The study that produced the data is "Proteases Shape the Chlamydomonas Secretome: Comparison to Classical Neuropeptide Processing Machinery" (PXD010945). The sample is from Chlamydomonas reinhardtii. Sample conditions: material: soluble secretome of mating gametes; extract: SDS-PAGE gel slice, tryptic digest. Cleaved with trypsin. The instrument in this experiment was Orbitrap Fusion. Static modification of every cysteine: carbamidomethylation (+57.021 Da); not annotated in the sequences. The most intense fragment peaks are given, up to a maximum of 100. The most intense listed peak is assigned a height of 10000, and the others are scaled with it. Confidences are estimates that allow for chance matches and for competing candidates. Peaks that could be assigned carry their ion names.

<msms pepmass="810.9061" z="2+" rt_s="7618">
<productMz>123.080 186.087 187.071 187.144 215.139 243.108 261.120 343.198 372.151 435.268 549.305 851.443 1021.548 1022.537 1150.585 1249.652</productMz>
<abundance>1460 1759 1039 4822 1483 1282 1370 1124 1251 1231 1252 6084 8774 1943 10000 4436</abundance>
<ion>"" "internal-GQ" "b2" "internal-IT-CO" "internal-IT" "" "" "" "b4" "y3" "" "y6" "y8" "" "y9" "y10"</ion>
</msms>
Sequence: ADGQVEGITWELFR
Reliability: 0.90
Could also be: nothing close
Mods: none
Formula: C73H109N19O23
Theoretical neutral mass: 1619.7944 Da
Precursor mass error: +2.0 ppm
Matched intensity: 83%
Backbone bonds with an ion: 6 of 13
Protein's organism: Chlamydomonas reinhardtii
Precursor neutral mass: 1619.798 Da
Residues the ladder does not order: A1-D2, G3-Q4, G7-I8, T9-E11, L12-R14